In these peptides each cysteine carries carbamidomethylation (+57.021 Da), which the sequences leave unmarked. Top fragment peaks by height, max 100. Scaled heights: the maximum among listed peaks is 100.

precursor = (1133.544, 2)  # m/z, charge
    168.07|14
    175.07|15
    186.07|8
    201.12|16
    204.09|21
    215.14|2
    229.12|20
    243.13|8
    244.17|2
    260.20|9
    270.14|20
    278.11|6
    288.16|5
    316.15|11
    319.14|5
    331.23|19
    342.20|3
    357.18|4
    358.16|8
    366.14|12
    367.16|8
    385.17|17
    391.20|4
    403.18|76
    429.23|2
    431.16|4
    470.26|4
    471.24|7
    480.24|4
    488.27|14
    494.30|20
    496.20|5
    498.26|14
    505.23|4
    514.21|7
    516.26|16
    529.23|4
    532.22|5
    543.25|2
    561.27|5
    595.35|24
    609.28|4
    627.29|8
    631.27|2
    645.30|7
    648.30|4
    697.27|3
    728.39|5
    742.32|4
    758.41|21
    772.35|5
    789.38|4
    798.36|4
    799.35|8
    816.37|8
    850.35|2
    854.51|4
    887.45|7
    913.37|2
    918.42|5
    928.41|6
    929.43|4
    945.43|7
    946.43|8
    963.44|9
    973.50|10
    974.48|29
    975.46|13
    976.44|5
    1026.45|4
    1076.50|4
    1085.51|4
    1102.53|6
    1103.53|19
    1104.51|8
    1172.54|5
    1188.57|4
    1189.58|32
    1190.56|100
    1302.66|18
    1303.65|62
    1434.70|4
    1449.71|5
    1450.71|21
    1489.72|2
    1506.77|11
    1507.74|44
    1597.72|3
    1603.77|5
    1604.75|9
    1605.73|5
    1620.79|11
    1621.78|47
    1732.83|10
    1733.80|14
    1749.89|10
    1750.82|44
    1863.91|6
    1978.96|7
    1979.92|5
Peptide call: SSIDIENGFISESQ(deam)YTYALK (almost certain)
Mods: deamidation on Q14 | Monoisotopic mass: 2265.0689 Da | Bond coverage: 17 of 19 | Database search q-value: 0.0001 | Source protein: Complement factor H (CFH, P08603) | Position in protein: 451-470 | Precursor neutral mass: 2265.073 Da
Assignments:
* 175.07 = b2+
* 201.12 = SI internal
* 215.14 = IE-CO internal
* 229.12 = ID internal
* 243.13 = IE internal
* 260.20 = y2+
* 270.14 = b3-H2O+
* 288.16 = b3+
* 316.15 = SID internal
* 319.14 = NGF internal
* 331.23 = y3+
* 342.20 = IDI internal
* 357.18 = IEN internal
* 358.16 = DIE internal
* 385.17 = b4-H2O+
* 403.18 = b4+
* 429.23 = SIDI internal
* 471.24 = IDIE internal
* 488.27 = a5+
* 494.30 = y4+
* 498.26 = b5-H2O+
* 516.26 = b5+
* 595.35 = y5+
* 627.29 = b6-H2O+
* 645.30 = b6+
* 742.32 = b7-NH3+
* 758.41 = y6+
* 798.36 = b8-H2O+
* 799.35 = b8-NH3+
* 816.37 = b8+
* 887.45 = y7+
* 945.43 = b9-H2O+
* 946.43 = b9-NH3+
* 963.44 = b9+
* 974.48 = y8+
* 1085.51 = y9-H2O+
* 1103.53 = y9+
* 1172.54 = y10-H2O+
* 1190.56 = y10+
* 1303.65 = y11+
* 1450.71 = y12+
* 1489.72 = y13-H2O+
* 1507.74 = y13+
* 1603.77 = y14-H2O+
* 1604.75 = y14-NH3+
* 1621.78 = y14+
* 1732.83 = y15-H2O+
* 1733.80 = y15-NH3+
* 1750.82 = y15+
* 1863.91 = y16+
* 1978.96 = y17+

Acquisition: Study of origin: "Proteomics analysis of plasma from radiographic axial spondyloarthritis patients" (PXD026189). Biological source: Homo sapiens. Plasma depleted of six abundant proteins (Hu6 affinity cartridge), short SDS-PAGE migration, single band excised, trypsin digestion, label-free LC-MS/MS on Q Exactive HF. Recorded for this sample: material: depleted plasma; treatment: adalimumab; clinical group: axial spondyloarthritis, responder. The peptides result from digestion with trypsin. The mass spectrometer used for acquisition was Q Exactive HF.